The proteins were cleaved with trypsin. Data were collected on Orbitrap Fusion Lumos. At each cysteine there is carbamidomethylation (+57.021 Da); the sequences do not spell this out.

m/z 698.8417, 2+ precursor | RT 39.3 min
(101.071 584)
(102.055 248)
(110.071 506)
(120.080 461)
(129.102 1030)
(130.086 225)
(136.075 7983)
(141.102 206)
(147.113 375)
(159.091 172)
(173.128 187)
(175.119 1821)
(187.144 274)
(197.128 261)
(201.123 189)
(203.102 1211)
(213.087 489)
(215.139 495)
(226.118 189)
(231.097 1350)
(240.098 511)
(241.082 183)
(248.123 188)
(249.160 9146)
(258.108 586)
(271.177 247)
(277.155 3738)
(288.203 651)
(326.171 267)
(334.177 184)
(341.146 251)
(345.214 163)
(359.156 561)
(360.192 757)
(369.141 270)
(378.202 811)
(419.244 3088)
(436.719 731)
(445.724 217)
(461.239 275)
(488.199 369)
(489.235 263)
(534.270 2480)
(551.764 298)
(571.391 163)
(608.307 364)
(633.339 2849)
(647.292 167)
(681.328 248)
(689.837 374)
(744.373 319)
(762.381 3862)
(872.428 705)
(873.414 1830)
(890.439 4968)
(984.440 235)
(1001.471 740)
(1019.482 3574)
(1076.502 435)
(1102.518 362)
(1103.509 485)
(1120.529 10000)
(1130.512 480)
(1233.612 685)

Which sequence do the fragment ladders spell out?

The uncharged mass of the precursor at m/z 698.8417 (2+) is 1395.669 Da.

y ladder, starting at 19.018 for water plus a proton, read from the C-terminus:
y1 175.119: +156.101 = R
y2 288.203: +113.084 = L/I
y3 419.244: +131.041 = M
y4 534.270: +115.026 = D
y5 633.339: +99.069 = V
y6 762.381: +129.042 = E
y7 890.439: +128.058 = Q
y8 1019.482: +129.043 = E
y9 1120.529: +101.047 = T
y10 1233.612: +113.083 = L/I
Taking the last y ion from MH+ leaves 163.06 = Y

The b ions, taken from the N-terminus, build up from a proton (1.007):
b2 277.155: +276.148 = tentatively L/I + Y, order unknown
b3 378.202: +101.047 = T

Peptide matched to the spectrum: YLTEQEVDMLR, computed mass 1395.670 Da. Telling L from I takes more than these masses.

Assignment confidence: 99%
Interpreted peaks: y1 175.119; y2 288.203; y3 419.244; y4 534.270; y5 633.339; y6 762.381; y7 890.439; y7^2 445.724; y8 1019.482; y9 1120.529; y10 1233.612; b2 277.155; b3 378.202; y2-17 271.177; y6-18 744.373; y7-18 872.428; y7-17 873.414; y7-18^2 436.719; y8-18 1001.471; y9-18 1102.518; y9-17 1103.509; y9-18^2 551.764; y10-18^2 608.307; b3-18 360.192; b4-18 489.235; a2 249.160; precursor-18^2 689.837; int LT-28 187.144; int LT-18 197.128; int TE-28 203.102; int TE-18 213.087; int LT 215.139; int TE 231.097; int EQ-18 240.098; int EQ 258.108; int TEQ-18 341.146; int TEQ 359.156; int TEQE 488.199; Imm-Q 101.071; Imm-E 102.055; Imm-Y 136.075